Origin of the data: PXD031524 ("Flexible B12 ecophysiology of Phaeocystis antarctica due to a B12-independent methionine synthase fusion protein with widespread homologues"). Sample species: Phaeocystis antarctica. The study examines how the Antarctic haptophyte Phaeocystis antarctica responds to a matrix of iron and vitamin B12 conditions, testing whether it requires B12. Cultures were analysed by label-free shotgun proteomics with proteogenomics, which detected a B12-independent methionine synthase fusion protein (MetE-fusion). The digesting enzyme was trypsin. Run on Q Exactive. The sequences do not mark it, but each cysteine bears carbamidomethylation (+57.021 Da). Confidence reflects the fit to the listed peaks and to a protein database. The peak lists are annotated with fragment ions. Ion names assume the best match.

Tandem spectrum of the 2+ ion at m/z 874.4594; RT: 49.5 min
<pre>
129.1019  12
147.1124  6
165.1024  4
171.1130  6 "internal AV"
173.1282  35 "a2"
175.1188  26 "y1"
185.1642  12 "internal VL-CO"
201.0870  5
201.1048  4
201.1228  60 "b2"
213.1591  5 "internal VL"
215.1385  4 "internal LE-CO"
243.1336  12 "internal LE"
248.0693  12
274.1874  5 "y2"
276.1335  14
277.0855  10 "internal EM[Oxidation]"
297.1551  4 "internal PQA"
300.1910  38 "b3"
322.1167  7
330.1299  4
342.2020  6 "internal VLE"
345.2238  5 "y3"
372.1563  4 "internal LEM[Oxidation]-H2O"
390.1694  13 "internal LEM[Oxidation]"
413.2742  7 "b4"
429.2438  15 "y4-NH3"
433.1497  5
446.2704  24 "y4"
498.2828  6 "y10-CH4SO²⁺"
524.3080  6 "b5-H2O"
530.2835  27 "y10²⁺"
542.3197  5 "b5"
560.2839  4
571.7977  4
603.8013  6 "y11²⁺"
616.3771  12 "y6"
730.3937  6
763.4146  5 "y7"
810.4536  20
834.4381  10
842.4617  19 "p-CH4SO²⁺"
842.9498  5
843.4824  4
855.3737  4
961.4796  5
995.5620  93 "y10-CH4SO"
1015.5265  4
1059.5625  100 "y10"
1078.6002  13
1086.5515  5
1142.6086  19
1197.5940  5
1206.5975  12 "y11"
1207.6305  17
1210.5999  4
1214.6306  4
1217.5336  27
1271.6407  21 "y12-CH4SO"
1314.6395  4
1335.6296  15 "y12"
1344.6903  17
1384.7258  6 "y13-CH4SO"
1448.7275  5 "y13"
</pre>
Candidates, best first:
  TVVLEM[Oxidation]PQAM[Oxidation]AVTAVR: 99%
PTMs: oxidation on M6 and oxidation on M10
Monoisotopic mass: 1746.9008 Da
Precursor mass error: +2.0 ppm
Intensity explained: 71%
Bond coverage: 11 of 15
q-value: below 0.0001
Protein match: HEAT repeat-containing protein 1 (PANT1444_LOCUS11801, A0A7S0EU63)
Protein positions: 122-137
Neutral mass: 1746.904 Da